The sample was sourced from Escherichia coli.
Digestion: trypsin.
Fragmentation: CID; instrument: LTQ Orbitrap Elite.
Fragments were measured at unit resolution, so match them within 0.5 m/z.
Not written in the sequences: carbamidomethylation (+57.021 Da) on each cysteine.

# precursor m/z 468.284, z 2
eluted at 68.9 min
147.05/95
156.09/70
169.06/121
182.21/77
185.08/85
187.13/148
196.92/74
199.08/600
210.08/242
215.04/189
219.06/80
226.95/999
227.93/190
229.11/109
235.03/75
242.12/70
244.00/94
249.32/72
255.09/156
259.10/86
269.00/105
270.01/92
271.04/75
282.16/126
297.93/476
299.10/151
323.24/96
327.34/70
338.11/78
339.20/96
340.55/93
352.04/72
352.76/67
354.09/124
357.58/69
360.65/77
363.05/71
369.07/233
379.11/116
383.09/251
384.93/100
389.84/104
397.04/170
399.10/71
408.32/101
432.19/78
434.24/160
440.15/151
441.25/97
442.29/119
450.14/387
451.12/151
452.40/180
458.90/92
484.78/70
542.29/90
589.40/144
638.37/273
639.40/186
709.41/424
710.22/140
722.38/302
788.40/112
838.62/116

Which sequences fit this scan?
PEAPVPVVK
Est. probability: 98%

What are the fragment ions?
m/z 147.05: y1
m/z 442.29: y4
m/z 638.37: y6
m/z 709.41: y7
m/z 838.62: y8
m/z 226.95: b2
m/z 297.93: b3
m/z 199.08: a2
m/z 710.22: y7 13C

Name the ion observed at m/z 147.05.
What appears at m/z 147.05 is y1, namely the last residue (K), charge 1+.

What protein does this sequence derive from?
Bifunctional protein HldE (hldE, Q7AAQ7), residues 34 to 42.